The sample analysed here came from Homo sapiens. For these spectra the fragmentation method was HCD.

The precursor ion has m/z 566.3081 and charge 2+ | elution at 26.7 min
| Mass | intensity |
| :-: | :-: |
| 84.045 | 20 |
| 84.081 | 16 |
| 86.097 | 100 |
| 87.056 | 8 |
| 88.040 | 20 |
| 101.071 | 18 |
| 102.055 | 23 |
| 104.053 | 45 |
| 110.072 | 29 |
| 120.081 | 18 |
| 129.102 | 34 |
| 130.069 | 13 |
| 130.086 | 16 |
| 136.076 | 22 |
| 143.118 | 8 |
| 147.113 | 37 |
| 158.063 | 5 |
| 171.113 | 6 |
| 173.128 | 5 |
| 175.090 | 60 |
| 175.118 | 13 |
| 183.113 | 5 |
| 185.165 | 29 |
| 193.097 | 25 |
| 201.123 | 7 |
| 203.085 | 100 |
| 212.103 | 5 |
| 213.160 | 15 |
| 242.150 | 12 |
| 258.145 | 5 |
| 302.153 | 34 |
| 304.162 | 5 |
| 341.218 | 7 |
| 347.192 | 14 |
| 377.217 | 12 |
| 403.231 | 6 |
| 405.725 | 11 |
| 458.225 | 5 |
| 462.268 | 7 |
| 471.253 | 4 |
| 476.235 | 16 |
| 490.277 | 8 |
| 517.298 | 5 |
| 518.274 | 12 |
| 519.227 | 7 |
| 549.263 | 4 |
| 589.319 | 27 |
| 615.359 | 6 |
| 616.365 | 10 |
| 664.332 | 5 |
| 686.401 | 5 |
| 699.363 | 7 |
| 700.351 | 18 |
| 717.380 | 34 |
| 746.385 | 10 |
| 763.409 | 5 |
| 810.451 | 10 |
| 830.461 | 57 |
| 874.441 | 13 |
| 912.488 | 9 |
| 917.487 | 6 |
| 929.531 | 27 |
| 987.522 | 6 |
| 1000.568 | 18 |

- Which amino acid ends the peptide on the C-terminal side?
  Lysine, K.

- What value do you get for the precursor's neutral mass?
  With 1.00728 as the proton mass, (m/z − 1.00728) × 2 = 1130.602 Da.

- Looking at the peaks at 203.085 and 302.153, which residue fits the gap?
  The residue mass of valine (V) is 99.068, which matches the gap of 99.068.

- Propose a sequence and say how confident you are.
  MAVLQIEAEK
Confidence in the match: 99%
Close rivals: none

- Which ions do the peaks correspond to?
  imm. E-H2O = 84.045; imm. K-NH3 = 84.081; imm. L/I = 86.097; imm. Q = 101.071; imm. E = 102.055; imm. M = 104.053; y1-H2O = 129.102; y1-NH3 = 130.086; AV-CO internal = 143.118; y1 = 147.113; AV internal = 171.113; a2 = 175.090; VL-CO internal = 185.165; b2 = 203.085; VL internal = 213.160; LQ internal = 242.150; y2-H2O = 258.145; b3 = 302.153; VLQ internal = 341.218; y3 = 347.192; y4-H2O = 458.225; y4 = 476.235; y5 = 589.319; y6-H2O = 699.363; y6-NH3 = 700.351; y6 = 717.380; y7 = 830.461; y8 = 929.531; y9 = 1000.568

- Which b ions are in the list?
  b2 and b3.

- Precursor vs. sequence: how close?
  Expected m/z 566.3075; deviation +1.0 ppm.

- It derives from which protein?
  NADH dehydrogenase [ubiquinone] 1 beta subcomplex subunit 5, mitochondrial (NDUFB5, O43674), residues 137 to 146.

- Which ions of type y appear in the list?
  y1, y3, y4, y5, y6, y7, y8 and y9.